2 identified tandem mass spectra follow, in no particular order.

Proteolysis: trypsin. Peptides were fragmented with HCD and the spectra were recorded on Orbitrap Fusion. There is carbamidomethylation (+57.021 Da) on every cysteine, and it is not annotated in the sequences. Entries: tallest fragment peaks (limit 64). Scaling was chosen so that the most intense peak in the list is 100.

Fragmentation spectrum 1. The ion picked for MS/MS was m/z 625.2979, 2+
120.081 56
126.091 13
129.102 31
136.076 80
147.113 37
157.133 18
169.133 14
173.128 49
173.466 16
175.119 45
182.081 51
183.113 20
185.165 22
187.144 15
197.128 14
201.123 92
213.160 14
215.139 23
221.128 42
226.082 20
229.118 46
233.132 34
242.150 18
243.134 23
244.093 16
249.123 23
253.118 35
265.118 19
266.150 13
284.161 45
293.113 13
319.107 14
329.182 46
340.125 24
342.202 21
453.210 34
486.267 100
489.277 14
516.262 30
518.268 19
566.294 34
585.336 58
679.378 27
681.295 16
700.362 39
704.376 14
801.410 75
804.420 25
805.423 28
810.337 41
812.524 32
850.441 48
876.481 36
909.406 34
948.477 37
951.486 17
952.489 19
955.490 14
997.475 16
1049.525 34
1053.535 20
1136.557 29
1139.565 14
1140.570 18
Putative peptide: SDHILIGGGM[Oxidation]AY 0.99
Elemental formula: C54H84N14O18S
Cleavages seen: 7 of 11
Termini: one end was not made by the enzyme
Annotated peaks: 136.076 = imm. Y | 182.081 = y1 | 253.118 = y2 | 340.125 = b3 | 453.210 = b4 | 566.294 = b5 | 679.378 = b6 | 850.441 = b9 | 997.475 = b10

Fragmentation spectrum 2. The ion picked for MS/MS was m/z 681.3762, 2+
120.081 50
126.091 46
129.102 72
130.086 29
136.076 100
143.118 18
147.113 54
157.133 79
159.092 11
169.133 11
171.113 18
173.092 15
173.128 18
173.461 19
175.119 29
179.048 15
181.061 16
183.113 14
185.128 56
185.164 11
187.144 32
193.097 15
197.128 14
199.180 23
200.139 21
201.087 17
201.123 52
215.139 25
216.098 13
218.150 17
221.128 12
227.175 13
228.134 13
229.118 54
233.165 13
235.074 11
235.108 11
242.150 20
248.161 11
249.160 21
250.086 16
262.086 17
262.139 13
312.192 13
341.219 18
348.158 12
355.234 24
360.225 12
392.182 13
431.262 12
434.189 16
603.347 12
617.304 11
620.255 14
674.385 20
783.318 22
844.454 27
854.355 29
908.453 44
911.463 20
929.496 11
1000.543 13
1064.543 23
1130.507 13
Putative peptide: AILGVSM[Oxidation]ATAAAAAK 0.99
Elemental formula: C58H104N16O19S
Cleavages seen: 10 of 14
Termini: one end was not made by the enzyme
Annotated peaks: 129.102 = y1-H2O | 130.086 = y1-NH3 | 147.113 = y1 | 157.133 = a2 | 185.128 = b2 | 200.139 = y2-H2O | 201.123 = y2-NH3 | 218.150 = y2 | 355.234 = b4 | 360.225 = y4 | 431.262 = y5 | 603.347 = y7 | 674.385 = y8 | 844.454 = y10-CH4SO | 908.453 = y10 | 1000.543 = y12-CH4SO | 1064.543 = y12